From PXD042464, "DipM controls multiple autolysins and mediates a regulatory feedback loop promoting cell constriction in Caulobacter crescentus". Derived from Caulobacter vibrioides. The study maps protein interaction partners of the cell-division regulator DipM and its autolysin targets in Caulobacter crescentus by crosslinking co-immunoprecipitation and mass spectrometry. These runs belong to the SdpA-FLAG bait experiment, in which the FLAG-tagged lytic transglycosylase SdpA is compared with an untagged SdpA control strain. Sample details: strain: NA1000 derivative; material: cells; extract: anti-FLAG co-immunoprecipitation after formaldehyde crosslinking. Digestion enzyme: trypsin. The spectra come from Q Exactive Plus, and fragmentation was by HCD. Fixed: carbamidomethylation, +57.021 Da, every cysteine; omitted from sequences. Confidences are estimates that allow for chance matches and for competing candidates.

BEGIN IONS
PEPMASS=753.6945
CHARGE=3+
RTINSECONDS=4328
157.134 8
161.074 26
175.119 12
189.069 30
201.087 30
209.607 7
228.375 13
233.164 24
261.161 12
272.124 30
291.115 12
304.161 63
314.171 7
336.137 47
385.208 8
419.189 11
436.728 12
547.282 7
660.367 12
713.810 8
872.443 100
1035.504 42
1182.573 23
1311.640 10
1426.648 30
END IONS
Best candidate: GMFLAEAIDEFYPDLKDER
Match confidence: 99%
Formula: C102H151N23O33S | Share of listed intensity explained: 92% | Cleavages seen: 12 of 18 | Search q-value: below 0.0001 | Observed mass: 2258.062 Da | Stretches of unproven order: G1-M2, L4-I8, P13-D14
Peak identities:
a2	161.074
y1	175.119
b2	189.069
int(AE)	201.087
int(FL-CO)	233.164
int(FL)	261.161
int(AEA)	272.124
y2	304.161
int(LAE)	314.171
b3	336.137
int(LAEA)	385.208
y3	419.189
y7²⁺	436.728
y4	547.282
y5	660.367
y7	872.443
y8	1035.504
y9	1182.573
y10	1311.640
y11	1426.648